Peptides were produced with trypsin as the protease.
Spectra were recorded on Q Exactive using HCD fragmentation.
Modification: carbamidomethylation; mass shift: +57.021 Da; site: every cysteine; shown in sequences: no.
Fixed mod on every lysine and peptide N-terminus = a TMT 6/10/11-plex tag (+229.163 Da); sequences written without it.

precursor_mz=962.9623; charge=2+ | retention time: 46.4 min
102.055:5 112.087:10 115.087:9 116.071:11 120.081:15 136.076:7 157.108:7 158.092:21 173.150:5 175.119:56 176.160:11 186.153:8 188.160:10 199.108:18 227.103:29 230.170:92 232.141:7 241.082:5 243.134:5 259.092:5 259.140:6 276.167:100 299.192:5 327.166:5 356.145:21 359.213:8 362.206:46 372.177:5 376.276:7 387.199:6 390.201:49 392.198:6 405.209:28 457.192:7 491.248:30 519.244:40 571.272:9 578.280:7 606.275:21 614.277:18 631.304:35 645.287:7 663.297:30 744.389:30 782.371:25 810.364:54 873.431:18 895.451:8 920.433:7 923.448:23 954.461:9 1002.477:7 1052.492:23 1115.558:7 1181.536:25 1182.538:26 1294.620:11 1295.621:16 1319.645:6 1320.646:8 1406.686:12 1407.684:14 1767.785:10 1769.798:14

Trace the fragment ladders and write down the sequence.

Precursor m/z 962.9623 at 2+ works out to 1923.910 Da neutral mass.

Reading the y ions from the C-terminus, with water plus a proton (19.018) as the start:
y1 175.119: +156.101 = R
y2 276.167: +101.048 = T
y3 405.209: +129.042 = E
y5 631.304: +226.095 = a gap, perhaps E + P
y6 744.389: +113.085 = L/I
y7 873.431: +129.042 = E
y8 1002.477: +129.046 = E
y9 1115.558: +113.081 = L/I
y11 1319.645: +204.087 = a gap, perhaps F + G
y12 1406.686: +87.041 = S
Delta mass, final y ion to intact peptide (MH+): 518.23 = a gap, perhaps C(+57.02) + E, after taking off the terminal +229.16

b series | from N-terminus | start H+ (1.007):
b1 390.201: +389.194 = C(+57.02) with the terminal +229.16
b2 519.244: +129.043 = E
b3 606.275: +87.031 = S
b4 663.297: +57.022 = G
b5 810.364: +147.067 = F
b6 923.448: +113.084 = L/I
b7 1052.492: +129.044 = E
b8 1181.536: +129.044 = E
b9 1294.620: +113.084 = L/I

Sequence with mass gaps: CESGFLEEL<gap 226.095>ETR. Read L as L or I.

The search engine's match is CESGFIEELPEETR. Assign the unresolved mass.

PE weighs 226.095, for the gap of 226.095.
The peptide's calculated mass is 1923.909 Da.

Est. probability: 0.99
Peak assignments: 102.055 imm(E) | 112.087 imm(R-NH3) | 120.081 imm(F) | 157.108 y1-H2O | 158.092 y1-NH3 | 175.119 y1 | 199.108 internal-PE-CO | 227.103 internal-PE | 230.170 tag ion | 241.082 internal-EE-H2O | 243.134 internal-IE | 259.092 internal-EE | 259.140 y2-NH3 | 276.167 y2 | 356.145 internal-PEE | 362.206 a1 | 372.177 internal-IEE | 387.199 y3-H2O | 390.201 b1 | 405.209 y3 | 457.192 internal-PEET | 491.248 a2 | 519.244 b2 | 578.280 a3 | 606.275 b3 | 614.277 y5-NH3 | 631.304 y5 | 645.287 b4-H2O | 663.297 b4 | 744.389 y6 | 782.371 a5 | 810.364 b5 | 873.431 y7 | 895.451 a6 | 923.448 b6 | 1002.477 y8 | 1052.492 b7 | 1115.558 y9 | 1181.536 b8 | 1182.538 b8+i | 1294.620 b9 | 1295.621 b9+i | 1319.645 y11 | 1320.646 y11+i | 1406.686 y12 | 1407.684 y12+i